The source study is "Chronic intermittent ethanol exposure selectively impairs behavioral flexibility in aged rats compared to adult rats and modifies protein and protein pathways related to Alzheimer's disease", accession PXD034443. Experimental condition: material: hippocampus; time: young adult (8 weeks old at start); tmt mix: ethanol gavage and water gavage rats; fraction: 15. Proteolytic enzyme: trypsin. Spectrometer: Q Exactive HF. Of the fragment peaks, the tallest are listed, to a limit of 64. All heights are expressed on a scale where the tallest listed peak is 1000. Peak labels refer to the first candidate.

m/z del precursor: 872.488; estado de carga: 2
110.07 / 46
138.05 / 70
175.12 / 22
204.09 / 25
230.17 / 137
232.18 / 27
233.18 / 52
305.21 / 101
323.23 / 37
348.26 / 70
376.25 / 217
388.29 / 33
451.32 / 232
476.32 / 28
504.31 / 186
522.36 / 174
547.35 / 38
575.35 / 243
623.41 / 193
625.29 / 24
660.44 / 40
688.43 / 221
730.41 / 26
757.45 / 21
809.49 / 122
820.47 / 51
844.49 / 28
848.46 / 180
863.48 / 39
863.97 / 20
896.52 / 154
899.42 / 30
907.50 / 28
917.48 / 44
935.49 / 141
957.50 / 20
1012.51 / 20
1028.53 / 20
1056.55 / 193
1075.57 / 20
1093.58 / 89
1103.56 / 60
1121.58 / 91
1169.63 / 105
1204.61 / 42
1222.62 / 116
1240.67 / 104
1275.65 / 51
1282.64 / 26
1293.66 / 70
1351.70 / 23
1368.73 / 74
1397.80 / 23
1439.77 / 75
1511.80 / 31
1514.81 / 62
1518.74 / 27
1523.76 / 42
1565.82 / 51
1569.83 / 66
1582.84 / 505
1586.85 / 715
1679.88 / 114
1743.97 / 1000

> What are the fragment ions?
whole tag at 305.21, a1+ at 348.26, b1+ at 376.25, y1+ at 451.32, a2+ at 476.32, b2+ at 504.31, y2+ at 522.36, a3+ at 547.35, b3+ at 575.35, y3+ at 623.41, a4+ at 660.44, b4+ at 688.43, y4+ at 809.49, a5+ at 820.47, b5+ at 848.46, parent-H2O++ at 863.48, y5+ at 896.52, a6+ at 907.50, b6-H2O+ at 917.48, b6+ at 935.49, y6+ at 1056.55, a7+ at 1093.58, b7-H2O+ at 1103.56, b7+ at 1121.58, y7+ at 1169.63, b8-H2O+ at 1204.61, b8+ at 1222.62, y8+ at 1240.67, b9-H2O+ at 1275.65, b9+ at 1293.66, y9-NH3+ at 1351.70, y9+ at 1368.73, parent+ at 1743.97

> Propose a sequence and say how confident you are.
[TMTpro]-AQALC[Carbamidomethyl]SWTAK[TMTpro], 99%

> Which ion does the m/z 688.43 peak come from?
m/z 688.43 is identified as b4+, representing the first 4 residues (AQAL), charge 1+.

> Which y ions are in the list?
y1, y2, y3, y4, y5, y6, y7, y8 and y9.

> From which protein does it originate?
Intersectin 2 (Itsn2, A0A8I6A8K6), residues 922 to 931 (not unique: other genes encoding it, 1).

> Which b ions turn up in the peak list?
b1, b2, b3, b4, b5, b6, b7, b8 and b9.